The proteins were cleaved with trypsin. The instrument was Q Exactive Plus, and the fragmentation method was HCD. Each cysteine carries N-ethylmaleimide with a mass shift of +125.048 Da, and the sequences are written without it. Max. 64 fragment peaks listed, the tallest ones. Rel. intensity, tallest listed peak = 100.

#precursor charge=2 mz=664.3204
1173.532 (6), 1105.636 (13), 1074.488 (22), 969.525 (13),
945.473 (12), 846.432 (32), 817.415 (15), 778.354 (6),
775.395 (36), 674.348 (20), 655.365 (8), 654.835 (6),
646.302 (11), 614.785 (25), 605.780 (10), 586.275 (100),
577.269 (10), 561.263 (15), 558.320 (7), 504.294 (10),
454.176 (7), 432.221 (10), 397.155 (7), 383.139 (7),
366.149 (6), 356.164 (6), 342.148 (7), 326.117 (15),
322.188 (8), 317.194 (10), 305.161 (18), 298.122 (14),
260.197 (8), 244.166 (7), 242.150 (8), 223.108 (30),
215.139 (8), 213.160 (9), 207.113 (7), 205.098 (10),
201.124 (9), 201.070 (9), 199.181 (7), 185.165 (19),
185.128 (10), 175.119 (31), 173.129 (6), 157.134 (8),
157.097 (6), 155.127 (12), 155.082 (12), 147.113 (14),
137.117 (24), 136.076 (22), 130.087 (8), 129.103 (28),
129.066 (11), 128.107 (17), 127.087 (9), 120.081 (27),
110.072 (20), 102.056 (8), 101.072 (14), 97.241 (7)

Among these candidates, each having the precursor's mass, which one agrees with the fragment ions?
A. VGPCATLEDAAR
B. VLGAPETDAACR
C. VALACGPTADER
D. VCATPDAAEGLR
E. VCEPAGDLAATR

Choose A, VGPCATLEDAAR.

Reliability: very strong, 99%
Explained peaks: Imm-E 102.056 | a2 129.103 | b2 157.097 | y1 175.119 | y3 317.194 | int. GPC 383.139 | int. PCA 397.155 | y4 432.221 | int. GPCA 454.176 | y5 561.263 | y10-H2O++ 577.269 | y10++ 586.275 | y11-H2O++ 605.780 | y11++ 614.785 | y6 674.348 | y7 775.395 | y8 846.432 | y9 1074.488